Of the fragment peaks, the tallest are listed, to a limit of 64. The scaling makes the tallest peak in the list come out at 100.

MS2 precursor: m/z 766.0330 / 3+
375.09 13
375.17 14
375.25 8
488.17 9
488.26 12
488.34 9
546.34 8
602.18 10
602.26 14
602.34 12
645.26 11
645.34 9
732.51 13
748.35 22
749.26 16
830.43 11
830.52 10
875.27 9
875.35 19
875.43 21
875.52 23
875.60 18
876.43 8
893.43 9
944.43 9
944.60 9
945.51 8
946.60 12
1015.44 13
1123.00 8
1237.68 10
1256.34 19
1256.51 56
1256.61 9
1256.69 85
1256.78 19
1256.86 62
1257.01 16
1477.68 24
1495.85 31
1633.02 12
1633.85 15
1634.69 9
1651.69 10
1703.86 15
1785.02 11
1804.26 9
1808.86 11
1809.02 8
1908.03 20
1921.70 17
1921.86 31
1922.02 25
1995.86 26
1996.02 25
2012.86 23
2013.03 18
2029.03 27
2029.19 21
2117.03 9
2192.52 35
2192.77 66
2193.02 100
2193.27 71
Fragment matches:
- y3, 375.17
- y4, 488.26
- y5, 602.26
- y7, 830.43
- y8, 944.60
- y14, 1651.69
- y17, 2012.86
- b4, 546.34
- b5, 645.26
- b7, 893.43
- b15, 1808.86
- b16, 1921.86
- y17-NH3, 1995.86
- b7-H2O, 875.52
Proposed peptide: (+57.02)-LIDFVTFSQDENNNNINNK
Reliability: very low
Other possibilities: LID(+57.02)FVTFSQDENNNNINNK [very low]
The fragments leave the site open.
Measured neutral mass: 2295.077 Da

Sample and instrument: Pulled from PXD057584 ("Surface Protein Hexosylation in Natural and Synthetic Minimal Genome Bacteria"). The study's record names Mycoplasmoides genitalium G37 and Mycoplasma mycoides subsp. capri str. GM12. The sample: strain: JCVI-Syn3A; material: membrane-enriched cell fraction; genotype: synthetic minimal genome; medium: SP4 medium with 3 mg/mL maltose; time: stationary phase; extract: trypsin/Lys-C digest, C18 cleanup. The protease used was trypsin. Instrument: LTQ Orbitrap Velos Pro. Fragments were measured at unit resolution, so match them within 0.5 m/z.